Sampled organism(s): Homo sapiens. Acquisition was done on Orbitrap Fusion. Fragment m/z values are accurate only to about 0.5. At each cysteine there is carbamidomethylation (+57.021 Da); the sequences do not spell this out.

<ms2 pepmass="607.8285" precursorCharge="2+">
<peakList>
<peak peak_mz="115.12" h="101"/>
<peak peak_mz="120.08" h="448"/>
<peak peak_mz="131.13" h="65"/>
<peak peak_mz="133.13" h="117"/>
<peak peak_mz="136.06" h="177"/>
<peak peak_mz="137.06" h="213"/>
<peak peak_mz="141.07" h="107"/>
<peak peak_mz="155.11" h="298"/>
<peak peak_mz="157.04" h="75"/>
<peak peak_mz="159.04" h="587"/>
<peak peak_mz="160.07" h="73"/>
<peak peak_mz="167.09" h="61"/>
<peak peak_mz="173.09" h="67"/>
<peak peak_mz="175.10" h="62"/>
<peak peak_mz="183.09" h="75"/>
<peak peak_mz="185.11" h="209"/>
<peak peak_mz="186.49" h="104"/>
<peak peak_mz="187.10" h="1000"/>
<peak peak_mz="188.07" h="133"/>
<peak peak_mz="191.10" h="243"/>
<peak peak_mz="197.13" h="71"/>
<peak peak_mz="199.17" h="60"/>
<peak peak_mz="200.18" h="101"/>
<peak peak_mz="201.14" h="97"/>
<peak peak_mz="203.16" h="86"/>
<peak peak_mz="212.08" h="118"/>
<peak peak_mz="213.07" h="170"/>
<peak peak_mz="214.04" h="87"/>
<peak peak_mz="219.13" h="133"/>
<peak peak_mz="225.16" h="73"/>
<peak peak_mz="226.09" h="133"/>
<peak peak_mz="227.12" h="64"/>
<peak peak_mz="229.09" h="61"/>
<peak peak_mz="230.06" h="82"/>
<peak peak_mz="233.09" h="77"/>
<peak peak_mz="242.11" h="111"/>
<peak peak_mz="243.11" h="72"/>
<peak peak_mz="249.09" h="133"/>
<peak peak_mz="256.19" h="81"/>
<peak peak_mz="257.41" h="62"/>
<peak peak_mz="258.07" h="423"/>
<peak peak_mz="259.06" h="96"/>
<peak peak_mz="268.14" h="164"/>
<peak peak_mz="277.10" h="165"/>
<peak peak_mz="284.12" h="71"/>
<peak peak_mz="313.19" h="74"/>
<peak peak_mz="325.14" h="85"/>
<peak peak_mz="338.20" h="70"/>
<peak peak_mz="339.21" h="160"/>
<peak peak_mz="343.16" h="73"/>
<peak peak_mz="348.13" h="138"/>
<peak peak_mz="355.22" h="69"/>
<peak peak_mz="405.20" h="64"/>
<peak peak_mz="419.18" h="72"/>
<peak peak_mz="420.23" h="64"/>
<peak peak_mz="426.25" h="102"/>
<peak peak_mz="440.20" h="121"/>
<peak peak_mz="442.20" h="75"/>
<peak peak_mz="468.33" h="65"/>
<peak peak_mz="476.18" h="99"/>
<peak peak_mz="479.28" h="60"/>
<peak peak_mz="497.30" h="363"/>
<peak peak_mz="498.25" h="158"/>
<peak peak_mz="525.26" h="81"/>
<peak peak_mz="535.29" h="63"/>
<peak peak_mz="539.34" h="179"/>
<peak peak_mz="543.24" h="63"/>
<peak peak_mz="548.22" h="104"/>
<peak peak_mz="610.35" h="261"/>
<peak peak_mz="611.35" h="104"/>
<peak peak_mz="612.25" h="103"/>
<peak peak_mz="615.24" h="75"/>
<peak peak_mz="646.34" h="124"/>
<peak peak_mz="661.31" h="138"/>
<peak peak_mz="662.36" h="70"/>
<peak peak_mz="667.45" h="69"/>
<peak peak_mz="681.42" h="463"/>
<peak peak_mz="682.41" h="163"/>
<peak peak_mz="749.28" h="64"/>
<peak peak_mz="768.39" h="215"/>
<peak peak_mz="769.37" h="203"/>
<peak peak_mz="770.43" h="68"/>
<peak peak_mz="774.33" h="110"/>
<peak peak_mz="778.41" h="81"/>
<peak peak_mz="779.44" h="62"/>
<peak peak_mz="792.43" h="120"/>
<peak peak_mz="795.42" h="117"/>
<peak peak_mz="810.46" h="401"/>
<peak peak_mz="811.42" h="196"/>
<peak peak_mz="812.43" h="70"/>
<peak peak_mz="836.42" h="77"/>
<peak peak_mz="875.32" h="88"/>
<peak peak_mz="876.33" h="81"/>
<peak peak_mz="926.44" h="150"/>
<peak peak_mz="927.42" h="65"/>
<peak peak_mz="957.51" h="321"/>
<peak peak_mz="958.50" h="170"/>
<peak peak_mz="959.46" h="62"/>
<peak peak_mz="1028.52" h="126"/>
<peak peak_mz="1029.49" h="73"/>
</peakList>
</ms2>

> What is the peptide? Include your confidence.
DAAFEALGTALK[Label:13C(6)15N(2)] (prob. 99%)

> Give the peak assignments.
120.08 (F immonium), 137.06 (y1-18), 155.11 (y1), 159.04 (a2), 187.10 (b2), 230.06 (a3), 258.07 (b3), 268.14 (y2), 339.21 (y3), 405.20 (b4), 440.20 (y4), 497.30 (y5), 498.25 (y5 13C), 610.35 (y6), 611.35 (y6 13C), 681.42 (y7), 682.41 (y7 13C), 792.43 (y8-18), 810.46 (y8), 811.42 (y8 13C), 957.51 (y9), 958.50 (y9 13C), 1028.52 (y10), 1029.49 (y10 13C)

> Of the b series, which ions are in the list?
b2, b3 and b4.